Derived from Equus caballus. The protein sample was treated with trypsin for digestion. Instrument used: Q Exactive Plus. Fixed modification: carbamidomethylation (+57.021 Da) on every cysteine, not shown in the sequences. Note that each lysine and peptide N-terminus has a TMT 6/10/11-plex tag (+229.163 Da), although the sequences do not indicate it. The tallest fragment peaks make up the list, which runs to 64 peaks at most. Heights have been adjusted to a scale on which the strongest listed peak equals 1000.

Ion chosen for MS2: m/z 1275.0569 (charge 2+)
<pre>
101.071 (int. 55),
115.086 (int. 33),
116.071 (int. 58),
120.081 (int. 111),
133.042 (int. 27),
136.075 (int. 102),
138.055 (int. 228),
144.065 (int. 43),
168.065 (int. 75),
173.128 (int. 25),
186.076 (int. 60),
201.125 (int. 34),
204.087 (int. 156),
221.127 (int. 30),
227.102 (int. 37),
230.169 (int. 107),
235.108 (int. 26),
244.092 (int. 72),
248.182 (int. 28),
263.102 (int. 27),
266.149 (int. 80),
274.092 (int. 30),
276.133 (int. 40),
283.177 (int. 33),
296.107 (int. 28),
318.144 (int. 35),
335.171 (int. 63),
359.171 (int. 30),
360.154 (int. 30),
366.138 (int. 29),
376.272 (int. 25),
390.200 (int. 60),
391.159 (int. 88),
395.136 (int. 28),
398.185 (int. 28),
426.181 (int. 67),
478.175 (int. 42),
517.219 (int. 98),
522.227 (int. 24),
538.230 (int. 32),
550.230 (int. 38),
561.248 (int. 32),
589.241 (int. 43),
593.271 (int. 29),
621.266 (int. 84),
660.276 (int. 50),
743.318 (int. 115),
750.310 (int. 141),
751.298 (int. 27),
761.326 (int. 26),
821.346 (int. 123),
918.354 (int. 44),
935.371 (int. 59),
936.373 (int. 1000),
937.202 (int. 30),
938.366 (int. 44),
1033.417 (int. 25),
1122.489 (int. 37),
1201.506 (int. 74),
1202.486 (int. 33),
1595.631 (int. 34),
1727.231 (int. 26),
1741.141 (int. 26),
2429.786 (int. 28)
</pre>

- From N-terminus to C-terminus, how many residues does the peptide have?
  The peptide is 20 residues long.

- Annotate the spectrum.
  b6	936.373
b4	750.310
b5	821.346
immonium F	120.081
cleaved tag	230.169
immonium Y	136.075
int FDQ	391.159
b3	621.266
int PPA	266.149
b9	1201.506
int DQ	244.092
int PPAC	426.181
b1	390.200
y1	116.071
immonium Q	101.071
int PPACYA	660.276
b6-H2O	918.354
int PPACY	589.241
int QF	276.133
b2	550.230
b12	1595.631
int FDQF	538.230
a3	593.271
int ACY	395.136
immonium C(cam)	133.042
int FD	263.102
int YA	235.108
b7	1033.417

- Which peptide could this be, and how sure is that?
  CCAEADPPACYATVFDQFTP
P(correct): 99%
Alternative assignments: -

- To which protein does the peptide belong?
  Albumin (ALB, A0A3Q2I2E9), residues 420 to 439.